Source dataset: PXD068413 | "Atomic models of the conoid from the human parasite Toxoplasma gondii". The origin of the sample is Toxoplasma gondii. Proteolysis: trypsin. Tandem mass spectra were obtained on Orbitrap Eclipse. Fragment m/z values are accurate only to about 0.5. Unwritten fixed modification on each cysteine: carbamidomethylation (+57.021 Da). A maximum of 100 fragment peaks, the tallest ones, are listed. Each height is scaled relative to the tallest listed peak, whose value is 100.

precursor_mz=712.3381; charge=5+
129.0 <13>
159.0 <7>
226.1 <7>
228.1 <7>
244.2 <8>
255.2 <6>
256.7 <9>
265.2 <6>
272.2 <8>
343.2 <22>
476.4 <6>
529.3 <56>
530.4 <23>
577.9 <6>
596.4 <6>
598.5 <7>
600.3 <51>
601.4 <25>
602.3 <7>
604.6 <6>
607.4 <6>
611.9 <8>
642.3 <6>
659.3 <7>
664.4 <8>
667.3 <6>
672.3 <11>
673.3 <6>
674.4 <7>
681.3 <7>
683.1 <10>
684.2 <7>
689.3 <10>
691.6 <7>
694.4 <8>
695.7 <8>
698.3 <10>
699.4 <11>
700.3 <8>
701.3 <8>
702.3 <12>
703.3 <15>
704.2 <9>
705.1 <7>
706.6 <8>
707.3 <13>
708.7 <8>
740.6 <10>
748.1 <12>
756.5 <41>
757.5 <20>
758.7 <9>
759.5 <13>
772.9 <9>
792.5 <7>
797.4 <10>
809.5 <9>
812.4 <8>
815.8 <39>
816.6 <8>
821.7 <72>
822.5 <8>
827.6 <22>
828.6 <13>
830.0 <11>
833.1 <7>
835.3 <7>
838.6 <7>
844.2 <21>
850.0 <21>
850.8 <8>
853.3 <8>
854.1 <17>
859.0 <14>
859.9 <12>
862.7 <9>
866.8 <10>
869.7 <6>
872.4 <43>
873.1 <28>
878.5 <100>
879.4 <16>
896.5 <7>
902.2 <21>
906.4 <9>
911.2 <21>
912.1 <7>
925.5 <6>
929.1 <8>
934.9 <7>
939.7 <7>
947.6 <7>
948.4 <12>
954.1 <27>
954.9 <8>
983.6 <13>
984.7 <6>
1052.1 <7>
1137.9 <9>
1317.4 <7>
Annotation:
y2 +PR	272.2
y3 +A	343.2
y4 +W	529.3
y4++	265.2
y5 +A	600.3
y6 +V	699.4
y7 +G	756.5
y8 +A	827.6
y10 +GV	983.6
y14++	691.6
y22+++	683.1
b2 +EN	244.2
b6	642.3
b15++	792.5
b25+++	821.7
b27+++ +IG	878.5
b30+++ +VAG	954.1
y2-NH3	255.2
y8-H2O	809.5
b2-H2O	226.1
immonium W	159.0
y4 isotope	530.4
y5 isotope	601.4
y7 isotope	757.5
y8 isotope	828.6
y10 isotope	984.7
Best candidate: ENDPADDHSHGTHVAGTIGAHGNNGIGVAGVAWAPR
ID confidence: secure
Modified residues: none; Precursor mass error: -1.1 ppm; Share of listed intensity explained: 43%; Backbone bonds with an ion: 15 of 35; Source protein: subtilisin (SUB1, S8F5S3); Location: 305-340; Residues whose order the peaks leave open: E1-N2, D3-D6, D7-V14, G16-G22, N23-G25, P35-R36